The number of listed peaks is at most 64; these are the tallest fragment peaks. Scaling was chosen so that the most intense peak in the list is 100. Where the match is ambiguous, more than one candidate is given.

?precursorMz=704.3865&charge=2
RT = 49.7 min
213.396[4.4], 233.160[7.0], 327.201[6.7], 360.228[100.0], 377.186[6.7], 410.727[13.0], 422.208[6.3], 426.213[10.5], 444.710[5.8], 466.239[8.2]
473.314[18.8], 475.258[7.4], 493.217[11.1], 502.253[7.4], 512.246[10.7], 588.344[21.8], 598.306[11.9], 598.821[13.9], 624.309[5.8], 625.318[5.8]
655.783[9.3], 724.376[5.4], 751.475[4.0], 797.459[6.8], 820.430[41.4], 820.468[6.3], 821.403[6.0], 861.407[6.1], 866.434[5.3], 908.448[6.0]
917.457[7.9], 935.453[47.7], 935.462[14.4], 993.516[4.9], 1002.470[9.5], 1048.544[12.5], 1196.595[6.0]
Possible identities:
1. LVFIDPVGTGFSR: confident
Elemental formula: C66H102N16O18
Precursor mass error: +1.9 ppm
Bonds covered: 6 of 12
Neutral mass: 1406.758 Da
Cleavage: one end was not made by the enzyme
Fragment matches:
360.228,b3+
820.430,y8+
588.344,b5+
473.314,b4+
935.462,y9+
410.727,y8++
1048.544,y10+
598.306,y11++
466.239,y4+
917.457,y9-H2O+
475.258,internal VFID
624.309,y6+

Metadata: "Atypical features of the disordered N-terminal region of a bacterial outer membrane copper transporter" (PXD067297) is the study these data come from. Species: Caulobacter vibrioides NA1000. Recorded for this sample: strain: NA1000; medium: PYE. Proteolysis was carried out with trypsin. Spectrometer: timsTOF Pro.